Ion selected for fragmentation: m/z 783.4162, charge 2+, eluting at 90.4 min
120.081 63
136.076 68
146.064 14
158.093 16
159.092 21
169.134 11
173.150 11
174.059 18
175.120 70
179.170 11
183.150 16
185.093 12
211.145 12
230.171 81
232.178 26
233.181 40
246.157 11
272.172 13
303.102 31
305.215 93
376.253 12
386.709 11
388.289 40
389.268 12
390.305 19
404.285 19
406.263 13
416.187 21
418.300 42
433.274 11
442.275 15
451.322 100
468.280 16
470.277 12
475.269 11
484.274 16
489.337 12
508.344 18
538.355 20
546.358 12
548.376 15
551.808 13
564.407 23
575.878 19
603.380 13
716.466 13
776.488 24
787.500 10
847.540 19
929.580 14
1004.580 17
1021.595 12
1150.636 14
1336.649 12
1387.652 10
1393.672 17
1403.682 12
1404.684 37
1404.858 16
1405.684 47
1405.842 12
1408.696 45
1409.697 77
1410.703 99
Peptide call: [Acetyl]-MELEEDLK[TMTpro]GR
Confidence: 0.90
Modified residues: acetylation on the N-terminus and a TMTpro tag on K8
Intensity explained: 18%
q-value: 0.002
Protein: ATP-dependent translocase ABCB1 (Abcb1a, P21447)
Peaks accounted for:
120.081 63 ?
136.076 68 ?
146.064 14 a1
158.093 16 y1-NH3
159.092 21 ?
169.134 11 ?
173.150 11 ?
174.059 18 b1
175.120 70 y1
179.170 11 ?
183.150 16 ?
185.093 12 ?
211.145 12 ?
230.171 81 ?
232.178 26 ?
233.181 40 ?
246.157 11 ?
272.172 13 ?
303.102 31 b2
305.215 93 tag ion
376.253 12 ?
386.709 11 ?
388.289 40 ?
389.268 12 ?
390.305 19 ?
404.285 19 ?
406.263 13 ?
416.187 21 b3
418.300 42 ?
433.274 11 ?
442.275 15 ?
451.322 100 ?
468.280 16 ?
470.277 12 ?
475.269 11 ?
484.274 16 ?
489.337 12 ?
508.344 18 ?
538.355 20 ?
546.358 12 ?
548.376 15 ?
551.808 13 ?
564.407 23 ?
575.878 19 ?
603.380 13 ?
716.466 13 ?
776.488 24 ?
787.500 10 ?
847.540 19 ?
929.580 14 ?
1004.580 17 y6-NH3
1021.595 12 y6
1150.636 14 y7
1336.649 12 ?
1387.652 10 ?
1393.672 17 ?
1403.682 12 ?
1404.684 37 ?
1404.858 16 ?
1405.684 47 ?
1405.842 12 ?
1408.696 45 ?
1409.697 77 ?
1410.703 99 ?

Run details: Organism: Mus musculus. Conditions of this sample: run type: fraction series; material: cerebellum; fraction: 30. Digestion of the proteins employed trypsin. Mass spectrometer Orbitrap Exploris 480, fragmentation HCD.